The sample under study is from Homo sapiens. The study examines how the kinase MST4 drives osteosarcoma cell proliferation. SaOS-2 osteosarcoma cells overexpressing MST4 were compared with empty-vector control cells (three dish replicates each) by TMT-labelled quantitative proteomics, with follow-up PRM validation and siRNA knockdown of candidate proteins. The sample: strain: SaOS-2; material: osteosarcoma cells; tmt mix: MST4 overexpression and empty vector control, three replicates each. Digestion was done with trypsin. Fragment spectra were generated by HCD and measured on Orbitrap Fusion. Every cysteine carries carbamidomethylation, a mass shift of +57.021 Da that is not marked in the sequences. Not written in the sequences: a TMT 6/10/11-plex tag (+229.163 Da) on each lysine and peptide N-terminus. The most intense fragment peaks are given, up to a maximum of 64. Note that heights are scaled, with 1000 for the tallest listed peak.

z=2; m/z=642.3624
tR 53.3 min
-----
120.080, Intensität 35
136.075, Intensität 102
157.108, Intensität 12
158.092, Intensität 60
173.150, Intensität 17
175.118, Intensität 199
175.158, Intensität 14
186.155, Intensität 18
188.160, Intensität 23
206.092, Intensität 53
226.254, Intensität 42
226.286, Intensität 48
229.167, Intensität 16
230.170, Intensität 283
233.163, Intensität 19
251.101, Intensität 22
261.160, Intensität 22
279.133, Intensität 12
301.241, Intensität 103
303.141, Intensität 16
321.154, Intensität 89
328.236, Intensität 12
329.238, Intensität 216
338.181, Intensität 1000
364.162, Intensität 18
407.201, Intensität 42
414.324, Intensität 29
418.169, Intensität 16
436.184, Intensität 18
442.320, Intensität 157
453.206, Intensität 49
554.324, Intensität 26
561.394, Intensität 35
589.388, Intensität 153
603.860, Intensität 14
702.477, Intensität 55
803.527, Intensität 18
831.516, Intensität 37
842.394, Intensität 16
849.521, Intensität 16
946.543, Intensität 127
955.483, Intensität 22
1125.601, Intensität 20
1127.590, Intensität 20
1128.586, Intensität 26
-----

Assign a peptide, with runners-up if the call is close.
VIFLEN(deam)YR - very strong, 99%

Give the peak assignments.
- 120.080: immonium F
- 136.075: immonium Y
- 157.108: y1-H2O+
- 158.092: y1-NH3+
- 175.118: y1+
- 230.170: tag ion
- 233.163: internal IF-CO
- 261.160: internal IF
- 301.241: a1+
- 321.154: y2-NH3+
- 329.238: b1+
- 338.181: y2+
- 414.324: a2+
- 436.184: y3-NH3+
- 442.320: b2+
- 453.206: y3+
- 561.394: a3+
- 589.388: b3+
- 702.477: b4+
- 831.516: b5+
- 842.394: y6+
- 946.543: b6+
- 955.483: y7+

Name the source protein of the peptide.
Glycogen phosphorylase, brain form (PYGB, P11216), residues 643 to 650 (other genes whose proteins hold it: 3).

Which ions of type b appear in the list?
b1, b2, b3, b4, b5 and b6.